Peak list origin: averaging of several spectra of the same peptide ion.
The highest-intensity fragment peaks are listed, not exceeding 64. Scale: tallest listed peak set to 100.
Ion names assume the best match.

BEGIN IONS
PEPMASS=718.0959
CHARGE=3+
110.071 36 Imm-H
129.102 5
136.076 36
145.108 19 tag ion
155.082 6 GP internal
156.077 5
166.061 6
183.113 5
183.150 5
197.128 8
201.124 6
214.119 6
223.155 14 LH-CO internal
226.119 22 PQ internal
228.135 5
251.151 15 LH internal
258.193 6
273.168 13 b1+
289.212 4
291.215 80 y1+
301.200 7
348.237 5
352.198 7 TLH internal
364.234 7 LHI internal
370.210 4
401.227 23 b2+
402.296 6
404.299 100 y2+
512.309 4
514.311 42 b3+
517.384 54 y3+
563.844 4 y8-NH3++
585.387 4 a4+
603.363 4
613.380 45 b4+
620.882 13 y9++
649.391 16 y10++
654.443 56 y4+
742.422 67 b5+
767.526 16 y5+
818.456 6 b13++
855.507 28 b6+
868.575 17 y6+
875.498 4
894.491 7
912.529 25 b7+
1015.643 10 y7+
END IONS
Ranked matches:
1) [+144.1021]-QQLVEIGPQFTLHIIK[+144.1021] (99%)
Modified residues: an iTRAQ 4-plex tag on the N-terminus and an iTRAQ 4-plex tag on K16
Formula: C95[13C]6H166N24[15N]2O25
Theoretical neutral mass: 2151.2659 Da
Intensity explained: 84%
Stretches of unproven order: P8-Q9

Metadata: Sample: Plasmodium falciparum. How were the ions fragmented? By HCD.